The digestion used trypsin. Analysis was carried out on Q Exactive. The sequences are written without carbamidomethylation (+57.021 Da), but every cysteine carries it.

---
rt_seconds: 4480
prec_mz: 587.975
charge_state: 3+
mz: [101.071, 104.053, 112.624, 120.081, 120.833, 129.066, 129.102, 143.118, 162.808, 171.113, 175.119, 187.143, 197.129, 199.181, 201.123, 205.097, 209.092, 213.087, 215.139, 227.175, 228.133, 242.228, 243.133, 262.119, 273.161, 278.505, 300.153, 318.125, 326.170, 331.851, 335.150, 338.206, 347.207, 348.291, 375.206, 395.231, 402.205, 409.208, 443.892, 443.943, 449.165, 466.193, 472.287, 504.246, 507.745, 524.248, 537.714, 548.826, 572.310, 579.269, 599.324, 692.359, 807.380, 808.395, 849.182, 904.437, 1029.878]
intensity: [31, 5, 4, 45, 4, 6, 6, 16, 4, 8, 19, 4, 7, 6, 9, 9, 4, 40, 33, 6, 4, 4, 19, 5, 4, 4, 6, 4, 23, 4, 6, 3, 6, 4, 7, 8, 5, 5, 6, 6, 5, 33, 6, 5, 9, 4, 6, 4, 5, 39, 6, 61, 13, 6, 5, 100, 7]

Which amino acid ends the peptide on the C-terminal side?
Arginine, R.

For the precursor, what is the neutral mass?
A neutral mass of 1760.903 Da follows from (m/z − 1.00728) × 3.

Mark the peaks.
[(175.119, "y1+ +R"), (335.150, "y2+ +C"), (466.193, "y3+ +M"), (579.269, "y4+ +I"), (692.359, "y5+ +I"), (807.380, "y6+ +D"), (904.437, "y7+ +P"), (243.133, "b2+ +EL"), (318.125, "y2-NH3+"), (449.165, "y3-NH3+"), (507.745, "y8-H2O++"), (338.206, "b3-H2O+"), (395.231, "b4-H2O+"), (599.324, "b6-H2O+"), (215.139, "a2+"), (143.118, "internal-LG-CO"), (171.113, "internal-LG"), (199.181, "internal-LL-CO"), (205.097, "internal-GF"), (213.087, "internal-PD"), (227.175, "internal-LL"), (262.119, "internal-GFG"), (326.170, "internal-PDI"), (101.071, "Imm-Q"), (104.053, "Imm-M"), (120.081, "Imm-F")]

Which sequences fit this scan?
ELLGFGIQPDIIMCR
How sure: 99%